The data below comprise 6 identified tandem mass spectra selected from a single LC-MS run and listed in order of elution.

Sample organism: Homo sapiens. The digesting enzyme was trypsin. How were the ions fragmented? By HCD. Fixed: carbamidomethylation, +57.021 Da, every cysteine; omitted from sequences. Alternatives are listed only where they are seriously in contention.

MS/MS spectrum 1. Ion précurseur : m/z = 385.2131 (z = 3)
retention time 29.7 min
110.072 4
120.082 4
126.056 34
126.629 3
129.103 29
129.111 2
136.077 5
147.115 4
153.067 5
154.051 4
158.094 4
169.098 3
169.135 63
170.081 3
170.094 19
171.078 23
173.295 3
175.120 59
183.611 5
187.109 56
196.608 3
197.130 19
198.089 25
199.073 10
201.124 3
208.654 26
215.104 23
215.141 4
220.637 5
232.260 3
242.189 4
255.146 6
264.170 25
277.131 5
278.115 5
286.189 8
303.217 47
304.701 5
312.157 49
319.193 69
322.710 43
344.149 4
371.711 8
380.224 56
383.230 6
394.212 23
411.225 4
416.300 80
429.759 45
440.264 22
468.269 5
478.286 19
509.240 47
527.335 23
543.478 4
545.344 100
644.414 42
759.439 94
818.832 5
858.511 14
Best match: [Gln->pyro-Glu]-QSPVDVELKR, 99%
Mods: cyclisation to pyroglutamate on the N-terminus | Precursor error: +3.1 ppm | Intensity explained: 77% | Precursor neutral mass: 1152.617 Da
Identified fragments:
- y1, 175.120
- y2, 303.217
- y3, 416.300
- y3++, 208.654
- y4, 545.344
- y5, 644.414
- y5++, 322.710
- y6, 759.439
- y6++, 380.224
- y7, 858.511
- y7++, 429.759
- y8++, 478.286
- y8+++, 319.193
- b2, 199.073
- y1-NH3, 158.094
- y2-NH3, 286.189
- y4-H2O, 527.335
- y4-H2O++, 264.170
- y6-NH3++, 371.711
- b3-H2O, 278.115
- a2, 171.078
- internal-PV-CO, 169.135
- internal-VD-CO, 187.109
- internal-PV, 197.130
- internal-VD, 215.104
- internal-LK, 242.189
- internal-PVD, 312.157
- internal-DVE, 344.149
- internal-PVDV, 411.225

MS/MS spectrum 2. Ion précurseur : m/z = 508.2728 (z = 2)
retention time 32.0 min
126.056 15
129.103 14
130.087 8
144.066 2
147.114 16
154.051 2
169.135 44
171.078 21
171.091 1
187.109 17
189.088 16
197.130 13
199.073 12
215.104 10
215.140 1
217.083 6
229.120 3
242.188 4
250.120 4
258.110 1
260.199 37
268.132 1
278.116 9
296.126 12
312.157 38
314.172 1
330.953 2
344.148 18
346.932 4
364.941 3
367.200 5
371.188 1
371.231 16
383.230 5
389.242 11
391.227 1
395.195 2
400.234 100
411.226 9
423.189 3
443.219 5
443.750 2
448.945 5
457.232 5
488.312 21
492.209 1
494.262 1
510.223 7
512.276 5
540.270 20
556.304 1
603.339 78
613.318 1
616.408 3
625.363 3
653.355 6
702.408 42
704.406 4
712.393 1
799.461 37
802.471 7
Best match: Q[Deamidated]SPVDVELK, 99%
Mods: deamidation on Q1 | Precursor error: +7.6 ppm | Intensity explained: 85% | Precursor neutral mass: 1014.531 Da
Identified fragments:
- y1, 147.114
- y2, 260.199
- y3, 389.242
- y4, 488.312
- y5, 603.339
- y6, 702.408
- y7, 799.461
- y7++, 400.234
- y8++, 443.750
- b2, 217.083
- y1-H2O, 129.103
- y1-NH3, 130.087
- y2-H2O, 242.188
- y3-H2O, 371.231
- y7-H2O++, 391.227
- b2-H2O, 199.073
- b3-H2O, 296.126
- b4-H2O, 395.195
- b5-H2O, 510.223
- a2, 189.088
- internal-PV-CO, 169.135
- internal-VD-CO, 187.109
- internal-PV, 197.130
- internal-VD, 215.104
- internal-VE, 229.120
- internal-PVD, 312.157
- internal-VDV, 314.172
- internal-DVE, 344.148
- internal-PVDV, 411.226
- internal-VDVE, 443.219
- internal-DVEL, 457.232
- internal-PVDVE, 540.270
- internal-PVDVEL, 653.355

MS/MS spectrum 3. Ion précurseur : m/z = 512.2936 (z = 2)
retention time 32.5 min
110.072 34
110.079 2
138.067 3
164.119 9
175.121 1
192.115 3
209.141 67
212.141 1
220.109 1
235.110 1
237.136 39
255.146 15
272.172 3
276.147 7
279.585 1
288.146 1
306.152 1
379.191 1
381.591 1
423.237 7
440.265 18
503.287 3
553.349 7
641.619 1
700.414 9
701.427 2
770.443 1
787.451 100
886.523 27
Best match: HVSFLPAPR, 99%
Mods: none | Precursor error: +6.3 ppm | Intensity explained: 90% | Precursor neutral mass: 1022.573 Da
Identified fragments:
- y1, 175.121
- y2, 272.172
- y4, 440.265
- y5, 553.349
- y6, 700.414
- y7, 787.451
- y8, 886.523
- b2, 237.136
- y2-NH3, 255.146
- y4-NH3, 423.237
- a2, 209.141
- prec-H2O++, 503.287
- internal-SF, 235.110
- Imm-H, 110.072

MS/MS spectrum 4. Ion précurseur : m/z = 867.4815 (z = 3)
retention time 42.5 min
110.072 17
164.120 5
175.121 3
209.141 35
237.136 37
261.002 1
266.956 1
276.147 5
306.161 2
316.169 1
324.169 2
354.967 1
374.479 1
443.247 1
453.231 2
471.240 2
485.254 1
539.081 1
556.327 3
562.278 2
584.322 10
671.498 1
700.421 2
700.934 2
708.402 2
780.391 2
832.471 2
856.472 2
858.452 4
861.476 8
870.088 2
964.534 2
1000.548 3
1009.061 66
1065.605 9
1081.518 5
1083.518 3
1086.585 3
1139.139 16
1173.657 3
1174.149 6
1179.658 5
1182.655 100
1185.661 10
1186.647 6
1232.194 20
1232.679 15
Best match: HVSFLPAPRPVVN[Deamidated]VSGGPLLYSHR, 90%
Mods: deamidation on N13 | Precursor error: +7.8 ppm | Intensity explained: 81% | Precursor neutral mass: 2599.423 Da
Identified fragments:
- y1, 175.121
- y4, 562.278
- y10, 1086.585
- y19++, 1009.061
- y20++, 1065.605
- y21++, 1139.139
- y22++, 1182.655
- y23++, 1232.194
- b2, 237.136
- b3, 324.169
- b4, 471.240
- b5, 584.322
- b13++, 708.402
- y19-NH3++, 1000.548
- y22-H2O++, 1173.657
- y22-NH3++, 1174.149
- b3-H2O, 306.161
- b4-H2O, 453.231
- a2, 209.141
- a4, 443.247
- a5, 556.327
- prec-H2O+++, 861.476
- Imm-H, 110.072

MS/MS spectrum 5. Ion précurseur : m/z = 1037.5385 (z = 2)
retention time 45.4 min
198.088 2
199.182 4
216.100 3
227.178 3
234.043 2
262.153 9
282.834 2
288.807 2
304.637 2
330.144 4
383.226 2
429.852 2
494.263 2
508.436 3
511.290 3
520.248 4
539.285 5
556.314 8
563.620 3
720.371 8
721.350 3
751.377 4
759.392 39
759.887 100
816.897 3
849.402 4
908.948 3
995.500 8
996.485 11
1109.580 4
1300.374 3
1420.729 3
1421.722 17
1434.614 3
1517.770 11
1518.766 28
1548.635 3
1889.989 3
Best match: LLSQNPPSQIFQ[Deamidated]SLSGNSR, 90%; else LLSQNPPSQIFQSLSGN[Deamidated]SR, 10%
Mods: deamidation on Q12 | Precursor error: +6.4 ppm | Intensity explained: 67% | Precursor neutral mass: 2073.062 Da
Identified fragments for the leading candidate:
- y2, 262.153
- y5, 520.248
- y7, 720.371
- y8, 849.402
- y9, 996.485
- y10, 1109.580
- y13, 1421.722
- y14, 1518.766
- y14++, 759.887
- b2, 227.178
- b5, 556.314
- y14-NH3++, 751.377
- b5-NH3, 539.285
- a2, 199.182
- internal-SQ-H2O, 198.088
- internal-SQ, 216.100
- internal-SQN, 330.144

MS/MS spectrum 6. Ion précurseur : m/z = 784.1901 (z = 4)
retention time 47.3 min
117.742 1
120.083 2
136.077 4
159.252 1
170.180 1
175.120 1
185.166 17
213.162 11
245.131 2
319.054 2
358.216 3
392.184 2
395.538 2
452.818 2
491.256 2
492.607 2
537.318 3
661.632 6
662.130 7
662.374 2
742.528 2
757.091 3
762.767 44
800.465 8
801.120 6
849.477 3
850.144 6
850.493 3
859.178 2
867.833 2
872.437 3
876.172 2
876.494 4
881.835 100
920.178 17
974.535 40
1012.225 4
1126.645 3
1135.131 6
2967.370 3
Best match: VLYDPFLPPLRLSTGGEKLRGTLYNTGR, 90%
Mods: none | Precursor error: +7.3 ppm | Intensity explained: 80% | Precursor neutral mass: 3132.731 Da
Identified fragments:
- y1, 175.120
- y21+++, 762.767
- y22+++, 800.465
- y23+++, 849.477
- y24+++, 881.835
- y25+++, 920.178
- y26+++, 974.535
- y27+++, 1012.225
- b2, 213.162
- b4, 491.256
- y21-NH3++, 1135.131
- b3-H2O, 358.216
- a2, 185.166
- internal-PF, 245.131
- internal-LYD, 392.184
- Imm-F, 120.083
- Imm-Y, 136.077